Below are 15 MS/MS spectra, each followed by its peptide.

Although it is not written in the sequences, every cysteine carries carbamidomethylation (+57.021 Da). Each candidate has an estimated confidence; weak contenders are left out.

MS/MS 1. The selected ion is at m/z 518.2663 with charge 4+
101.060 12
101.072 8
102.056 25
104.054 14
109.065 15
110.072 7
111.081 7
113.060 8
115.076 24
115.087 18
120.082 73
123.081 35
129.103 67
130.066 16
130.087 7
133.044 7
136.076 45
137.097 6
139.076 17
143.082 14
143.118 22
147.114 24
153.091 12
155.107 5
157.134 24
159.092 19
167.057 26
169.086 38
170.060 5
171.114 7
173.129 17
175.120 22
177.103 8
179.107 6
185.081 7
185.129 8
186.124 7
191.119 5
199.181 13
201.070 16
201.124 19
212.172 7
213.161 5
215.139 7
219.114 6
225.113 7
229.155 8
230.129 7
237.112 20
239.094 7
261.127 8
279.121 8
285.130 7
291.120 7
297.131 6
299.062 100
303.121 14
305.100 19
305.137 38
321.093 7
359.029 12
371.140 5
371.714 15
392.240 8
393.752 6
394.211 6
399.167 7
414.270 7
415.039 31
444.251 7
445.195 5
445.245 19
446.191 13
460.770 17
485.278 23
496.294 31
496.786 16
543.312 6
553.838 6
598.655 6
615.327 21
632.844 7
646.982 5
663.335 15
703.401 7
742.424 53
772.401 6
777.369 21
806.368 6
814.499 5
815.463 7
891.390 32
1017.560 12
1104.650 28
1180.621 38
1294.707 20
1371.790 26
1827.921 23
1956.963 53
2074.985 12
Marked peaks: 102.056 [immonium E], 133.044 [immonium C(cam)], 136.076 [immonium Y], 175.120 [y(1)+], 191.119 [b(3)-H2O++], 215.139 [a(2)+], 460.770 [y(7)++], 485.278 [y(4)-NH3+], 496.294 [y(8)++], 632.844 [y(10)++], 806.368 [b(6)+], 1104.650 [y(9)+], 1827.921 [y(14)+], 1956.963 [y(15)+]
Shortlist:
1. LERYDECLAVYRDLVR	0.90
Bond coverage: 7 of 15 | Observed mass: 2069.036 Da

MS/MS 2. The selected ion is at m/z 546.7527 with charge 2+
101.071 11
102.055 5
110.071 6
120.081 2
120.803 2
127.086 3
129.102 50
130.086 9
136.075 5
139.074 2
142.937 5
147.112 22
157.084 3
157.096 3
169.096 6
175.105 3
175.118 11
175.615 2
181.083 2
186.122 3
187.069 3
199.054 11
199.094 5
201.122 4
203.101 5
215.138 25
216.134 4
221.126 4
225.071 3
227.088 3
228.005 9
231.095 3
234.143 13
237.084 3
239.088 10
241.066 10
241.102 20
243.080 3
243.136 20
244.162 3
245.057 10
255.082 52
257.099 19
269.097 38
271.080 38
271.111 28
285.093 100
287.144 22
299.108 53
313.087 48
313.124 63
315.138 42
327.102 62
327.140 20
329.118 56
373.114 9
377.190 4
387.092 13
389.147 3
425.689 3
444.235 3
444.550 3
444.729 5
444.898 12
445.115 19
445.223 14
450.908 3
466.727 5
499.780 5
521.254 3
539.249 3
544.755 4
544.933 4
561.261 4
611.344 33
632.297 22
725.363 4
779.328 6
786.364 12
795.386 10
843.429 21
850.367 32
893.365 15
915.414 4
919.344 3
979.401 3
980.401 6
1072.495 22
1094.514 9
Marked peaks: 101.071 [immonium Q], 102.055 [immonium E], 175.118 [y(1)+], 215.138 [a(2)+], 243.136 [b(2)+], 425.689 [y(7)++], 561.261 [y(4)+], 632.297 [y(5)+], 779.328 [y(6)+], 786.364 [y(7)-CH4SO+], 850.367 [y(7)+], 915.414 [y(8)-CH4SO+], 979.401 [y(8)+]
Shortlist:
1. IEAM(+15.99)AEQER	0.90
Bond coverage: 6 of 8 | Protein: Nuclear pore complex protein Nup133 (Nup133, Q8R0G9) | Organism: Mus musculus | Observed mass: 1091.491 Da

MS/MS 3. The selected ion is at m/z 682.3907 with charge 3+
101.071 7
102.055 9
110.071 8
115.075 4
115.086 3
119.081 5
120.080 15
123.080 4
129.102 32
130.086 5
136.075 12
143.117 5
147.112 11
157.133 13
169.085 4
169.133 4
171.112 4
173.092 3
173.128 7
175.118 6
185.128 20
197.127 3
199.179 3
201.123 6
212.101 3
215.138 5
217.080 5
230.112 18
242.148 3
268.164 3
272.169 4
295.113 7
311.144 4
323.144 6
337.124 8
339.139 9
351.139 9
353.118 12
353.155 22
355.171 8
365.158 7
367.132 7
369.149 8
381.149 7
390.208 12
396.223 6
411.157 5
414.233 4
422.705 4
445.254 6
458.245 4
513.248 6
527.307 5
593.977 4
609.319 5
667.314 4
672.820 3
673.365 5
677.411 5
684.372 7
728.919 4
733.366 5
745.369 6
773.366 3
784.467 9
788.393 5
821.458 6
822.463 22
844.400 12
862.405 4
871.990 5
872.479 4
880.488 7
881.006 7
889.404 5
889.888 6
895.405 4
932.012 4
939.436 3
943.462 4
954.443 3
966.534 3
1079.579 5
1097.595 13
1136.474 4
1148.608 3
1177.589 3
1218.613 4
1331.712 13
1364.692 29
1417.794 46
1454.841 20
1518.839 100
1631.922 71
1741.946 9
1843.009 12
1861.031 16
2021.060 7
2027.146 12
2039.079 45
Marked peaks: 101.071 [immonium Q], 129.102 [y(1)-H2O+], 130.086 [y(1)-NH3+], 136.075 [immonium Y], 147.112 [y(1)+], 157.133 [a(2)+], 185.128 [b(2)+], 268.164 [b(3)-H2O+], 396.223 [b(4)-H2O+], 414.233 [b(4)+], 880.488 [y(15)++], 966.534 [y(17)++], 1417.794 [y(12)+], 1454.841 [y(13)-CH4SO+], 1518.839 [y(13)+], 1631.922 [y(14)+], 1843.009 [y(16)-H2O+], 1861.031 [y(16)+]
Shortlist:
1. LATQLTGPVM(+15.99)PIRNVYKK	0.90
Bond coverage: 7 of 17 | Protein: Large ribosomal subunit protein eL13 (Rpl13, P47963) | Organism: Mus musculus | Observed mass: 2044.150 Da

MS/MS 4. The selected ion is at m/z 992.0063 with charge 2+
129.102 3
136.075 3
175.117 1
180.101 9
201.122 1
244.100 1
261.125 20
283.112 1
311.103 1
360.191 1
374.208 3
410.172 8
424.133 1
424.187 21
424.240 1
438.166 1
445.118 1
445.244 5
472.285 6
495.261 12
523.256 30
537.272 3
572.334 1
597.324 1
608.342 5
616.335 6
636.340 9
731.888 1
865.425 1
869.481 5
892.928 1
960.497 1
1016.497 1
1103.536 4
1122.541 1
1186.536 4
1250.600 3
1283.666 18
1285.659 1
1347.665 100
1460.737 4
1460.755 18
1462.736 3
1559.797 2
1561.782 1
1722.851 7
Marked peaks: 136.075 [immonium Y], 175.117 [y(1)+], 201.122 [internal LS], 261.125 [b(2)+], 311.103 [internal M(+15.99)Y], 360.191 [b(3)-CH4SO+], 410.172 [internal M(+15.99)YV], 424.187 [b(3)+], 445.244 [internal LPFS], 472.285 [y(4)+], 495.261 [a(4)+], 523.256 [b(4)+], 608.342 [a(5)+], 616.335 [y(6)+], 636.340 [b(5)+], 869.481 [y(9)+], 1016.497 [y(10)+], 1103.536 [y(11)+], 1250.600 [y(12)+], 1283.666 [y(13)-CH4SO+], 1347.665 [y(13)+], 1460.755 [y(14)+], 1559.797 [y(15)+], 1722.851 [y(16)+]
Shortlist:
1. IM(+15.99)YVLPFSM(+15.99)GPVGSPLSR	0.99
Bond coverage: 11 of 17 | Protein: Phosphoenolpyruvate carboxykinase [GTP], mitochondrial (Pck2, Q8BH04) | Organism: Mus musculus | Observed mass: 1981.998 Da

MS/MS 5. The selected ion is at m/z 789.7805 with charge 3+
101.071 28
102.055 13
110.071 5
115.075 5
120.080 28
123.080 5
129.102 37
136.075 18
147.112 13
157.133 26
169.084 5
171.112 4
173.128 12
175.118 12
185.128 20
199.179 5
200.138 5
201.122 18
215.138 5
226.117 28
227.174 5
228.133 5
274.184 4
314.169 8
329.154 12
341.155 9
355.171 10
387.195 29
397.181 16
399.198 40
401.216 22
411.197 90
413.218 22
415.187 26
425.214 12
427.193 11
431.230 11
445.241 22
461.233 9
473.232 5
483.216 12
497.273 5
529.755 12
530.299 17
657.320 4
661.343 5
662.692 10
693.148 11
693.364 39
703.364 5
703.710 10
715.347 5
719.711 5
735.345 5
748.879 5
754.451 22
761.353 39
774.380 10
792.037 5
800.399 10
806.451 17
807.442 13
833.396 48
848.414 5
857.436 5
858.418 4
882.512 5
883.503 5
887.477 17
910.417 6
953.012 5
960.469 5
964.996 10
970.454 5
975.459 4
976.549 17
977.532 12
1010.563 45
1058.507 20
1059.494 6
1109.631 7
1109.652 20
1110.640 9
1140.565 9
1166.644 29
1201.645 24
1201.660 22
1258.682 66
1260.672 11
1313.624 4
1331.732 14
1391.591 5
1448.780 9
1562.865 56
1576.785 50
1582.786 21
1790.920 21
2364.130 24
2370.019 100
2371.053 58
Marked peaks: 101.071 [immonium Q], 136.075 [immonium Y], 175.118 [y(1)+], 199.179 [a(2)+], 227.174 [b(2)+], 431.230 [y(3)+], 497.273 [b(9)-NH3++], 530.299 [y(4)+], 693.364 [y(5)+], 754.451 [b(7)+], 806.451 [y(6)+], 807.442 [y(14)++], 882.512 [b(8)+], 976.549 [y(8)+], 1010.563 [b(9)+], 1109.652 [b(10)+], 1166.644 [b(11)+], 1201.660 [y(10)+], 1258.682 [y(11)+], 1448.780 [b(14)+]
Shortlist:
1. LLRGQSVQQVGPQGLLYVQQR	0.99
Bond coverage: 13 of 20 | Observed mass: 2366.320 Da

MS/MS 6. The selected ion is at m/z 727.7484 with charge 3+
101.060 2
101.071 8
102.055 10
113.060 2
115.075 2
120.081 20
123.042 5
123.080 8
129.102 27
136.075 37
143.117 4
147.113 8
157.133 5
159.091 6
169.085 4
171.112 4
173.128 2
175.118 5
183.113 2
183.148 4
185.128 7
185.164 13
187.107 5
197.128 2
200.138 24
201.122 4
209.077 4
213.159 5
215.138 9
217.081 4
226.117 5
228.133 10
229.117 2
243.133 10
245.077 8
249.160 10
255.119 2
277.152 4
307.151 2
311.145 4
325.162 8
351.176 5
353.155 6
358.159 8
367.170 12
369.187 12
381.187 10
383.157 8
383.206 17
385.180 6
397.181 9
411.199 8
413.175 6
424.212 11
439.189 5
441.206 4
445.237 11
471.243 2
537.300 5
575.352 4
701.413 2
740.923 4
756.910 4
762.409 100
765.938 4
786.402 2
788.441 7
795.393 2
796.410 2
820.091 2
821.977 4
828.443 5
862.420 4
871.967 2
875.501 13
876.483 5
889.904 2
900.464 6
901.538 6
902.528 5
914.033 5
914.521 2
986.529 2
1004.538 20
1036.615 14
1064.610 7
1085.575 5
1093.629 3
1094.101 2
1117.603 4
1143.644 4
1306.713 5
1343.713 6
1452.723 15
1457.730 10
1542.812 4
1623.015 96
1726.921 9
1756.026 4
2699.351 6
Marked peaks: 101.071 [immonium Q], 102.055 [immonium E], 129.102 [y(1)-H2O+], 136.075 [immonium Y], 147.113 [y(1)+], 228.133 [internal GLG], 249.160 [a(2)+], 277.152 [b(2)+], 424.212 [y(3)+], 537.300 [y(4)+], 701.413 [b(13)-H2O++], 762.409 [y(6)+], 875.501 [y(7)+], 901.538 [b(9)+], 986.529 [y(8)-H2O+], 1004.538 [y(8)+], 1036.615 [a(10)+], 1064.610 [b(10)+], 1117.603 [y(9)+], 1306.713 [b(12)+]
Shortlist:
1. LYKVGLGLGYLELPQINYK	0.99
Bond coverage: 9 of 18 | Observed mass: 2180.223 Da

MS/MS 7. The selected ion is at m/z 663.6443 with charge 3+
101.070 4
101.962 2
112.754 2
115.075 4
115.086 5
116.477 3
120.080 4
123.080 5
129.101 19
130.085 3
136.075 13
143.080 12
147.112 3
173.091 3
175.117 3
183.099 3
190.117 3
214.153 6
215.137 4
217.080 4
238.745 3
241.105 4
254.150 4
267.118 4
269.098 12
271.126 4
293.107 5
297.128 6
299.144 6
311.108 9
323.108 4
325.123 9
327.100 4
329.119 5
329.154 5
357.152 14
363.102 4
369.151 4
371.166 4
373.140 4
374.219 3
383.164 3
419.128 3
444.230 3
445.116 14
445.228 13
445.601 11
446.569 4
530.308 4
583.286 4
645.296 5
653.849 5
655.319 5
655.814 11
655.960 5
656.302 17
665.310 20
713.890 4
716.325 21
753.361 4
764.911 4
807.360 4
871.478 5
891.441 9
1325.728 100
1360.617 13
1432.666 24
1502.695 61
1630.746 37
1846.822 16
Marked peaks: 101.070 [immonium Q], 115.086 [a(2)+], 143.080 [b(2)+], 175.117 [y(1)+], 645.296 [y(11)++], 716.325 [y(13)++], 807.360 [y(15)-NH3++], 1360.617 [y(12)+], 1502.695 [y(14)+], 1630.746 [y(15)+], 1846.822 [y(17)+]
Shortlist:
1. AASEQAAANSNSRDSWAPR	0.90
Bond coverage: 7 of 18 | Protein: Lipase maturation factor 2 (Lmf2, Q8C3X8) | Organism: Mus musculus | Observed mass: 1987.911 Da

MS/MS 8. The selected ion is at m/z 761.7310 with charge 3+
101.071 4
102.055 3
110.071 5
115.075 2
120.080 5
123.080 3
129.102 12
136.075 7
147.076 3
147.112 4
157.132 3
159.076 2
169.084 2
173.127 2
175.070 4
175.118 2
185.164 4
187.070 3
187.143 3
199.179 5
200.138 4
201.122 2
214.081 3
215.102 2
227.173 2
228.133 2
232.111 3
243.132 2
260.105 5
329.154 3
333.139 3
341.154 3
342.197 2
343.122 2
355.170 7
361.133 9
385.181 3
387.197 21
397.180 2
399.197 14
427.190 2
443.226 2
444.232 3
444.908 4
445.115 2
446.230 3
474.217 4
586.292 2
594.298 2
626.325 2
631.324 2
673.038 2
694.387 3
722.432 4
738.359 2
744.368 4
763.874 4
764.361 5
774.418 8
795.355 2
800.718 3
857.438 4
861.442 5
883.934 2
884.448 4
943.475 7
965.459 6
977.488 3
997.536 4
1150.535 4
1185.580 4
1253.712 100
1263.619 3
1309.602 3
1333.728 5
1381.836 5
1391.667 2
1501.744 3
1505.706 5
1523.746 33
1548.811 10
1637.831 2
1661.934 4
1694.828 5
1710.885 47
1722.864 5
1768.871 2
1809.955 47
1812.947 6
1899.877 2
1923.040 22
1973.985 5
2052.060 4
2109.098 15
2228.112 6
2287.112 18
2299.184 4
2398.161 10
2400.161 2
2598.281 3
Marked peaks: 101.071 [immonium Q], 102.055 [immonium E], 120.080 [immonium F], 129.102 [y(1)-H2O+], 136.075 [immonium Y], 147.076 [a(2)+], 147.112 [y(1)+], 175.070 [b(2)+], 214.081 [b(3)-H2O+], 333.139 [a(4)+], 343.122 [b(4)-H2O+], 361.133 [b(4)+], 474.217 [b(5)+], 774.418 [y(13)++], 1710.885 [y(14)+], 1809.955 [y(15)+], 1923.040 [y(16)+], 2109.098 [y(18)+]
Shortlist:
1. SSGEIVYCGQVFEKSPLRVK	0.90
Bond coverage: 6 of 19 | Observed mass: 2282.171 Da

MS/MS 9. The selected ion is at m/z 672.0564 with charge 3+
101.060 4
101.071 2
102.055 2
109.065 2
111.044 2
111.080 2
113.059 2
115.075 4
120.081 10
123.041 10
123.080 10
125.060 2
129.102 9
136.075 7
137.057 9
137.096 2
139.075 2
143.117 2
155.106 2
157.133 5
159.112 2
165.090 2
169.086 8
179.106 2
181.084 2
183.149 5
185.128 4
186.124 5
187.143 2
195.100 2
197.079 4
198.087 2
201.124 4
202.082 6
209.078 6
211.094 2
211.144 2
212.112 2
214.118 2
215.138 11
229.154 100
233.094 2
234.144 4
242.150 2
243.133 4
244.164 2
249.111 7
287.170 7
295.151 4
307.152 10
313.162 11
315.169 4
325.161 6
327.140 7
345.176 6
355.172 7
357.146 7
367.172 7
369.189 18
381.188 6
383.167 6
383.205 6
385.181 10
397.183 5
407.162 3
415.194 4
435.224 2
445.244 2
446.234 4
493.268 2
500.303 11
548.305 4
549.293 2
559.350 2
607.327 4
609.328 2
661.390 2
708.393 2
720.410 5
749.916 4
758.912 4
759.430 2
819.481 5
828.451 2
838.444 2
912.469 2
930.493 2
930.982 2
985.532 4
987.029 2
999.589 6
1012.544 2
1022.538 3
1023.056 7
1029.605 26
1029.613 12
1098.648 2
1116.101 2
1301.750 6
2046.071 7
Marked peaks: 101.071 [immonium Q], 136.075 [immonium Y], 157.133 [a(2)+], 185.128 [b(2)+], 211.144 [y(2)-H2O+], 229.154 [y(2)+], 435.224 [b(4)+], 548.305 [b(5)+], 661.390 [b(6)+], 708.393 [b(13)++], 749.916 [b(14)-H2O++], 758.912 [b(14)++], 828.451 [b(16)-NH3++], 1301.750 [b(12)+]
Shortlist:
1. IAYSLLGLKDQVNTVGIPI	0.90
Bond coverage: 8 of 18 | Observed mass: 2013.147 Da

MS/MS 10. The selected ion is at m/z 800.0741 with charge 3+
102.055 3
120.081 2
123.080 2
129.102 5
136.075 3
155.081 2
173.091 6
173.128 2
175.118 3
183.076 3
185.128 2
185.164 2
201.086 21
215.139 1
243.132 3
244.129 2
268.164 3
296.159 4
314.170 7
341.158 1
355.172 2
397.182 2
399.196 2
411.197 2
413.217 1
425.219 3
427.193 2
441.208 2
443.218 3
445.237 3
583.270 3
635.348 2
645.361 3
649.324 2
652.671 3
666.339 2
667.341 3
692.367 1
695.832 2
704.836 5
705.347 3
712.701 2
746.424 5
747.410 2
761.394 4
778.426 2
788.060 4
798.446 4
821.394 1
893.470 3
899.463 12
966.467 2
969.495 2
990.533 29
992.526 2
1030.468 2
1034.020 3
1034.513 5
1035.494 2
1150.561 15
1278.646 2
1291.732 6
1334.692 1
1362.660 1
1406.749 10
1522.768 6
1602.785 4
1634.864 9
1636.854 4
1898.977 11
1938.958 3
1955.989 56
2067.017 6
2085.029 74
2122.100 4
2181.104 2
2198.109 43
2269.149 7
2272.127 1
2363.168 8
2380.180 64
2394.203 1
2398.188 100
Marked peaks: 102.055 [a(1)+], 120.081 [immonium F], 136.075 [immonium Y], 173.091 [a(2)+], 175.118 [y(1)+], 183.076 [b(2)-H2O+], 185.128 [internal AI], 201.086 [b(2)+], 215.139 [internal IE-CO], 243.132 [internal IE], 244.129 [internal DK], 296.159 [b(3)-H2O+], 314.170 [b(3)+], 443.218 [b(4)+], 583.270 [b(6)-H2O+], 645.361 [y(6)+], 695.832 [b(12)-H2O++], 704.836 [b(12)++], 746.424 [y(7)+], 761.394 [y(13)++], 893.470 [y(8)+], 899.463 [y(15)++], 969.495 [y(17)-H2O++], 990.533 [y(9)+], 1034.020 [y(18)-H2O++], 1034.513 [y(18)-NH3++], 1150.561 [y(10)+], 1278.646 [y(11)+], 1406.749 [y(12)+], 1634.864 [y(14)+], 1898.977 [y(16)+], 1938.958 [y(17)-NH3+], 1955.989 [y(17)+], 2067.017 [y(18)-H2O+], 2085.029 [y(18)+], 2181.104 [y(19)-NH3+], 2198.109 [y(19)+], 2269.149 [y(20)+], 2398.188 [prec+]
Shortlist:
1. EAIEGTYIDKKCPFTGNVSIR	0.99
Bond coverage: 16 of 20 | Observed mass: 2397.200 Da

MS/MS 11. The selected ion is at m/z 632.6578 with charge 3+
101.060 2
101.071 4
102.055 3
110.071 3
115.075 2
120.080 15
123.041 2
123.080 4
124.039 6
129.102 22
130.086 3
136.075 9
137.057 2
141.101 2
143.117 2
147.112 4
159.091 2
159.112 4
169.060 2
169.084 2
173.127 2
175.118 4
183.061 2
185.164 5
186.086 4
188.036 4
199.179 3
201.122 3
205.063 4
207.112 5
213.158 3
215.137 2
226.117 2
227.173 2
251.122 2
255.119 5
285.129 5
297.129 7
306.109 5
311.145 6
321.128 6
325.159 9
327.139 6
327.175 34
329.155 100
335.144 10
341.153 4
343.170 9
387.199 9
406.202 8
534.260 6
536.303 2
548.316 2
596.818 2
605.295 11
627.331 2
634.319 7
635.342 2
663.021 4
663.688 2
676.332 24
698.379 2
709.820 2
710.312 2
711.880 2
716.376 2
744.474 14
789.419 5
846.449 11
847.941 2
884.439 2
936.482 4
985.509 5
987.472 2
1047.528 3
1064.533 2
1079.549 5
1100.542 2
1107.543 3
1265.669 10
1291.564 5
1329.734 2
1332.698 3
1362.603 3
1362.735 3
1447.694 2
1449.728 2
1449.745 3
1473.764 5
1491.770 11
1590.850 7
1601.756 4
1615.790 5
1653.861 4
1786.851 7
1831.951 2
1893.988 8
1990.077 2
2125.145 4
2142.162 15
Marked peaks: 101.071 [immonium Q], 102.055 [immonium E], 120.080 [immonium F], 175.118 [y(1)+], 205.063 [b(2)+], 306.109 [b(3)+], 406.202 [y(4)+], 534.260 [y(5)+], 596.818 [y(11)++], 605.295 [y(6)+], 676.332 [y(7)+], 789.419 [y(8)+], 846.449 [y(16)++], 936.482 [y(9)+], 1047.528 [y(10)-NH3+], 1064.533 [y(10)+], 1079.549 [a(10)+], 1107.543 [b(10)+], 1362.735 [y(13)+], 1473.764 [y(14)-H2O+], 1491.770 [y(14)+], 1590.850 [y(15)+]
Shortlist:
1. GM(+15.99)TVEGLKQFIAAQGSSR	0.99
Bond coverage: 13 of 17 | Observed mass: 1894.952 Da

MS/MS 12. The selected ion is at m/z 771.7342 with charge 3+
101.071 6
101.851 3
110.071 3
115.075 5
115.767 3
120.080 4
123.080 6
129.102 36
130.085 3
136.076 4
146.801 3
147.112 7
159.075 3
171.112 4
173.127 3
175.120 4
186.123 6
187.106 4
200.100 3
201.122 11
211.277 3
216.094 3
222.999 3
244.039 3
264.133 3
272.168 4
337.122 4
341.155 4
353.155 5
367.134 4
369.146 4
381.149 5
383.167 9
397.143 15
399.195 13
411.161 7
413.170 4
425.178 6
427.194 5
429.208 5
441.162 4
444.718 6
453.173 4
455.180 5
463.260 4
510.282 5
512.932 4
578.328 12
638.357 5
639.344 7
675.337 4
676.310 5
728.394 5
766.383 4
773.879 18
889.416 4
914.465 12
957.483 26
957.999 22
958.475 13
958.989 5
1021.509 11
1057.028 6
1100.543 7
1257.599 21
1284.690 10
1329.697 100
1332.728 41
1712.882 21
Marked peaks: 101.071 [immonium Q], 173.127 [a(2)+], 175.120 [y(1)+], 201.122 [b(2)+], 578.328 [y(12)++], 957.483 [y(19)++], 1021.509 [y(20)++], 1057.028 [y(21)++], 1100.543 [y(22)++], 1284.690 [y(13)+], 1712.882 [y(17)+]
Shortlist:
1. LSAQSNSNNIEPARTAGVSGLAR	0.90
Bond coverage: 8 of 22 | Protein: E3 ubiquitin-protein ligase TRIP12 (Trip12, G5E870) | Organism: Mus musculus | Observed mass: 2312.181 Da

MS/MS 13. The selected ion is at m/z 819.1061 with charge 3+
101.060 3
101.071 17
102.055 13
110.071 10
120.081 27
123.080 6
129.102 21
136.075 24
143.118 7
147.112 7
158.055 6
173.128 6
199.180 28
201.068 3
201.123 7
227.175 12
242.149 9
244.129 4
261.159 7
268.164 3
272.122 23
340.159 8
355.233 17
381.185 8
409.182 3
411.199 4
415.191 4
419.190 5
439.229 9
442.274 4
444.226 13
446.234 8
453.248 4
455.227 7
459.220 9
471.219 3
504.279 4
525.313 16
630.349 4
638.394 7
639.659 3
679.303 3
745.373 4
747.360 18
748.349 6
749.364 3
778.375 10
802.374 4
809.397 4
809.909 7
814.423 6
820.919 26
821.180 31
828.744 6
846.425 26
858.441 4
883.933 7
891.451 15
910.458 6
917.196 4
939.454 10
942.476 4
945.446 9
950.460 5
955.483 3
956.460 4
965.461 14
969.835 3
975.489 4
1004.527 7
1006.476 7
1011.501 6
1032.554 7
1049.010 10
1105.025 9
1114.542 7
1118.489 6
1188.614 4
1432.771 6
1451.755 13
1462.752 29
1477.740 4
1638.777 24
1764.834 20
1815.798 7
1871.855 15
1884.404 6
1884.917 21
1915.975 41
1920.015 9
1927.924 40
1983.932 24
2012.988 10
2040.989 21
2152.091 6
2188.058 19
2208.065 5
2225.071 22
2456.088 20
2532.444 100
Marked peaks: 101.071 [a(1)+], 102.055 [immonium E], 110.071 [immonium H], 242.149 [b(2)+], 340.159 [y(5)++], 355.233 [b(3)+], 381.185 [y(6)-NH3++], 446.234 [y(7)++], 679.303 [y(5)+], 778.375 [y(6)+], 891.451 [y(7)+], 939.454 [b(8)+], 1004.527 [y(8)+], 1451.755 [b(13)+]
Shortlist:
1. QLLHSCTVIATNILLVDEIM(+15.99)R	0.90
Bond coverage: 7 of 20 | Observed mass: 2454.296 Da

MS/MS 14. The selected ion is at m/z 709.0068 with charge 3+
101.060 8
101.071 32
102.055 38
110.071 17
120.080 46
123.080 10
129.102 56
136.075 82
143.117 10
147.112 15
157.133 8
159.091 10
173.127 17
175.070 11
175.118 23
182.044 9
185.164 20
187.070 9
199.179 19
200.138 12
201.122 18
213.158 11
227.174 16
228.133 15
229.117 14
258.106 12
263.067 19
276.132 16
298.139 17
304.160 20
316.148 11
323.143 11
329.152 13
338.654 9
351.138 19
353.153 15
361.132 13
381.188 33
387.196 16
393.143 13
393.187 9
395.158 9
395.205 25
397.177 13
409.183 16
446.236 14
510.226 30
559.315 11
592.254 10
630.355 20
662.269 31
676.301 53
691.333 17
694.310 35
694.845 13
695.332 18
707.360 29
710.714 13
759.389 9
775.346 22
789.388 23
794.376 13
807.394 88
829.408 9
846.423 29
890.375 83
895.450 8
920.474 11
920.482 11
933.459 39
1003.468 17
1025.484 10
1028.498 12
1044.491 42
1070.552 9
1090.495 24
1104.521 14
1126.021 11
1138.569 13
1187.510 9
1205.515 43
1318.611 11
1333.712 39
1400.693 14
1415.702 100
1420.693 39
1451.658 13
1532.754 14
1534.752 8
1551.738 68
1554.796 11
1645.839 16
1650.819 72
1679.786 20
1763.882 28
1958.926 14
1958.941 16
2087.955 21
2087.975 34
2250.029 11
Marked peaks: 102.055 [immonium E], 110.071 [immonium H], 175.118 [y(1)+], 298.139 [internal LDS-H2O], 304.160 [y(2)+], 316.148 [internal LDS], 338.654 [b(7)-H2O++], 395.205 [b(4)+], 510.226 [b(5)+], 662.269 [y(5)+], 676.301 [b(7)-H2O+], 694.310 [b(7)+], 775.346 [y(6)+], 789.388 [b(15)++], 807.394 [b(8)+], 890.375 [y(7)+], 920.482 [b(9)+], 1003.468 [y(8)+], 1090.495 [y(9)+], 1104.521 [b(11)-H2O+], 1187.510 [y(10)-H2O+], 1205.515 [y(10)+], 1318.611 [y(11)+]
Shortlist:
1. HAVSDPSILDSLDLNEDER	0.99
Bond coverage: 13 of 18 | Observed mass: 2123.999 Da

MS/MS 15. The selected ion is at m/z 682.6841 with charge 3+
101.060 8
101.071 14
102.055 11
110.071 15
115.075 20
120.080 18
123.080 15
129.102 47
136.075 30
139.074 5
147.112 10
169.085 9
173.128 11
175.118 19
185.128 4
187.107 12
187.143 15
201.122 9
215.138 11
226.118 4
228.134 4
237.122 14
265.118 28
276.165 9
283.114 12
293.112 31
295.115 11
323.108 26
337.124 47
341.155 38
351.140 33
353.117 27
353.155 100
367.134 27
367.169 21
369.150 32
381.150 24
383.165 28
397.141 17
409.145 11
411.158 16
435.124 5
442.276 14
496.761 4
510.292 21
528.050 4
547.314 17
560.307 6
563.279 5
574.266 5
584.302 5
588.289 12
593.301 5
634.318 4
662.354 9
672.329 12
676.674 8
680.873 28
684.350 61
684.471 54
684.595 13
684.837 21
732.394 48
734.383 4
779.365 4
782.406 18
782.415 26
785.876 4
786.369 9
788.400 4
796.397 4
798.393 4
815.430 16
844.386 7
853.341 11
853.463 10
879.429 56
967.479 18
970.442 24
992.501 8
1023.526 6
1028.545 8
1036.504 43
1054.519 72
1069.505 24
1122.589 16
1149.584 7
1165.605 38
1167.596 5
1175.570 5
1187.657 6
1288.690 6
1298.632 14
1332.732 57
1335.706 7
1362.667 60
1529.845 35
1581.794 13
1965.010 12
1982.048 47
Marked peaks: 101.071 [immonium Q], 120.080 [b(2)-NH3++], 175.118 [y(1)+], 276.165 [y(2)+], 442.276 [b(4)+], 496.761 [y(9)++], 547.314 [y(5)+], 584.302 [b(11)++], 588.289 [y(11)-H2O++], 676.674 [prec-H2O+++], 684.350 [b(13)-H2O++], 684.837 [b(13)-NH3++], 732.394 [y(7)+], 782.415 [b(7)+], 815.430 [y(8)-CH4SO+], 853.463 [b(8)+], 879.429 [y(8)+], 967.479 [b(9)+], 992.501 [y(9)+], 1036.504 [b(10)-H2O+], 1054.519 [b(10)+], 1149.584 [b(11)-H2O+], 1167.596 [b(11)+], 1175.570 [y(11)-H2O+]
Shortlist:
1. VRVSPQDANSLM(+15.99)ANGTLTR	0.99
Bond coverage: 10 of 18 | Observed mass: 2045.030 Da

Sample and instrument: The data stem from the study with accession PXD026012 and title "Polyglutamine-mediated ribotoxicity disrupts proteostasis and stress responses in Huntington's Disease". Organisms in this study: Homo sapiens and Mus musculus. The study asks how polyglutamine-expanded huntingtin disrupts translation, leading to ribosome pausing, collisions and eIF5A depletion in Huntington's disease models. Proteomics was done on isolated polysomes, including RNase-digested polysomes, and on detergent-resistant aggregate fractions from HD mouse brain and cultured cells. Digested with trypsin. Multiply charged fragments may be listed at their singly charged m/z, since the data were charge-deconvoluted.